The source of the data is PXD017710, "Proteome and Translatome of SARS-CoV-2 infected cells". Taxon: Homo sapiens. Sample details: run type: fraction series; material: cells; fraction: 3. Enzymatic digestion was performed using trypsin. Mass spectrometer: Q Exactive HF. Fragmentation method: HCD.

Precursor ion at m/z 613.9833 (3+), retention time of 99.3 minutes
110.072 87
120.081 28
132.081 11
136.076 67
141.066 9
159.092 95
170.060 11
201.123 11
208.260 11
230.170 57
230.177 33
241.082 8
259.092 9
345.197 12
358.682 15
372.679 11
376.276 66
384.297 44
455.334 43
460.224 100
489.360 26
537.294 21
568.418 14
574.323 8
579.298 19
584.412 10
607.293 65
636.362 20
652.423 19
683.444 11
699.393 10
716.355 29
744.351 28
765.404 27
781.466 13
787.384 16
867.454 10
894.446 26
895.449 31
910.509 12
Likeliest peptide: (+229.16)-DDFHWEEYLK(+229.16) (prob. 99%)
Modified residues: a TMT 6/10/11-plex tag on the N-terminus and a TMT 6/10/11-plex tag on K10
Monoisotopic mass: 1838.9245 Da
Precursor error: +1.9 ppm
Protein: Sex comb on midleg-like protein 2 (SCML2, Q9UQR0)
Position in protein: 31-40
Taxon: Homo sapiens
Measured neutral mass: 1838.928 Da
Assigned peaks: imm. H at 110.072 | imm. F at 120.081 | imm. Y at 136.076 | imm. W at 159.092 | intact tag at 230.170 | int EE-H2O at 241.082 | int EE at 259.092 | b1 at 345.197 | b4++ at 372.679 | y1 at 376.276 | b2 at 460.224 | y2 at 489.360 | a3 at 579.298 | b3 at 607.293 | y3 at 652.423 | a4 at 716.355 | b4 at 744.351 | y4 at 781.466 | y5 at 910.509